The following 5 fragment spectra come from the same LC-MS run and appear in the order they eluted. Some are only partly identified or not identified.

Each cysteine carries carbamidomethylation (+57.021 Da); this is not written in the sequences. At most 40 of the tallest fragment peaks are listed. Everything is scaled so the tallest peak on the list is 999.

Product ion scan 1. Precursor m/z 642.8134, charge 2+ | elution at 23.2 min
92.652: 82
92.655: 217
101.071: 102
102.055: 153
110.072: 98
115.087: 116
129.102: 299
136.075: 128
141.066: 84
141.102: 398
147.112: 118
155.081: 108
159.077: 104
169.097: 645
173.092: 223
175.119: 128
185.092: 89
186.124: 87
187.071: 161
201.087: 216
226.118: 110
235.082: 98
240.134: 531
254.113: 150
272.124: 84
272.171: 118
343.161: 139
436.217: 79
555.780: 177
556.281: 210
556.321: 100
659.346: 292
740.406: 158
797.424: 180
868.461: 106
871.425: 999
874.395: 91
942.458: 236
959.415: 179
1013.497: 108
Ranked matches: none found
Precursor neutral mass: 1283.612 Da

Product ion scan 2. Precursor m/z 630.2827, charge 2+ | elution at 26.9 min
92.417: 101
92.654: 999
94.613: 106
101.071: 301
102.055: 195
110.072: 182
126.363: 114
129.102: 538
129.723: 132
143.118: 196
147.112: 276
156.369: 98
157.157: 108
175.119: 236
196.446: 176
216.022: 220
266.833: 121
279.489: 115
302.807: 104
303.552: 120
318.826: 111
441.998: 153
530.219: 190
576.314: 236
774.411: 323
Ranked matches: unknown
Precursor neutral mass: 1258.551 Da

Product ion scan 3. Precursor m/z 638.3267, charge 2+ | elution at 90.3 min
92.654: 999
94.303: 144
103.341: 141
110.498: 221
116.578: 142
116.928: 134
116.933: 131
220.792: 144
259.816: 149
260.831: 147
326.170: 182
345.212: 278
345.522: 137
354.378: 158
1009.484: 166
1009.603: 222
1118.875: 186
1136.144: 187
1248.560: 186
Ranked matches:
  DPLAELEYPTK [low, 50%]
Precursor neutral mass: 1274.639 Da
Explained peaks:
b3+: 326.170
y3+: 345.212

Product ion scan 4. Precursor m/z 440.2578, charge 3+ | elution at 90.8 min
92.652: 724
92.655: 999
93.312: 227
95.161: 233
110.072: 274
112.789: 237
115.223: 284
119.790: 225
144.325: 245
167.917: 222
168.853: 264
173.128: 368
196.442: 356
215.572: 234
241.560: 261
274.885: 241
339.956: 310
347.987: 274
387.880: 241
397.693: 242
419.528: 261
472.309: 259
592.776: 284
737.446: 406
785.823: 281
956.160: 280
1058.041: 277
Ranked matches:
  GKVPVTYLELLS [low, 55%]
Precursor neutral mass: 1317.752 Da
Explained peaks: none made

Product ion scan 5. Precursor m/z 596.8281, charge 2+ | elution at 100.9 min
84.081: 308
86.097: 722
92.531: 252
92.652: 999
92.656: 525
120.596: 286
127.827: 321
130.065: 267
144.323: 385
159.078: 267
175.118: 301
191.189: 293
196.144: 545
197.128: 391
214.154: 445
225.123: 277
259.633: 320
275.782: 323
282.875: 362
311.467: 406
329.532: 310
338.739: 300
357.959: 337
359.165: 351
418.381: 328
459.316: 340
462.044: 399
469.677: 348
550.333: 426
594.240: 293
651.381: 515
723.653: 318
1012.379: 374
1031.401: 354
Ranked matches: unidentified
Precursor neutral mass: 1191.642 Da

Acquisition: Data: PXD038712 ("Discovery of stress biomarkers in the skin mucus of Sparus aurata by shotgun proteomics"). The sample was taken from Sparus aurata. Experimental condition: material: skin mucus; treatment: hypoxia. Proteins were digested with trypsin. Spectrometer: Q Exactive.